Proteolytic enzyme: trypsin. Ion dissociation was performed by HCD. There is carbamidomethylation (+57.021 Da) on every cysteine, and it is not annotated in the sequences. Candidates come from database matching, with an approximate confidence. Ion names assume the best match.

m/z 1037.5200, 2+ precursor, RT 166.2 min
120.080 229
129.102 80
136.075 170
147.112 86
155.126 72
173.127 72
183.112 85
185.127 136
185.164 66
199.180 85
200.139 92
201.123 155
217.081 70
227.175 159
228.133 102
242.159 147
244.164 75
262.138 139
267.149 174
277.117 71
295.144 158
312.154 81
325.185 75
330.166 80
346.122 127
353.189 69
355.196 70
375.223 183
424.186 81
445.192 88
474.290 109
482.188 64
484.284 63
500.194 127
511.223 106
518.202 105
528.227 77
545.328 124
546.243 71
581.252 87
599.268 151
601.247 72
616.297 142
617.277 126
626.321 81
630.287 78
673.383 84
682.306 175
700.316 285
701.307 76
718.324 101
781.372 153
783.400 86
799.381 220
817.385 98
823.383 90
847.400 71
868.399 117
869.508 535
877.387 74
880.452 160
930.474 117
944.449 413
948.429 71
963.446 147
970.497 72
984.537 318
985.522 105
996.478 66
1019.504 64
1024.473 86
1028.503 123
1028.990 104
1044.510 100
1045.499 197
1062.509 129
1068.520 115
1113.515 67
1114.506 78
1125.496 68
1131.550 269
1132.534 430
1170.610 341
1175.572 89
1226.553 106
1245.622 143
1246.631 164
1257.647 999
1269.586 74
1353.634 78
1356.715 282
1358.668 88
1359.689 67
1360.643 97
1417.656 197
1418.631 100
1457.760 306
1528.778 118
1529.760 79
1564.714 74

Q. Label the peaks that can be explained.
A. 147.112 = y1, 262.138 = y2, 375.223 = y3, 474.290 = y4, 545.328 = y5, 673.383 = y6, 869.508 = y8, 984.537 = y9, 1170.610 = y10, 1257.647 = y11, 1356.715 = y12, 1457.760 = y13, 201.123 = b2, 330.166 = b3, 445.192 = b4, 546.243 = b5, 617.277 = b6, 718.324 = b7, 817.385 = b8, 129.102 = y1-18, 183.112 = b2-18, 312.154 = b3-18, 528.227 = b5-18, 599.268 = b6-18, 700.316 = b7-18, 799.381 = b8-18, 173.127 = a2, 1028.503 = prec-18^2, 200.139 = int VQ-28, 217.081 = int DT, 228.133 = int VQ, 325.185 = int PVQ, 346.122 = int TED

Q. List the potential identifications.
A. VTEDTATVSWDPVQAVIDK (confident)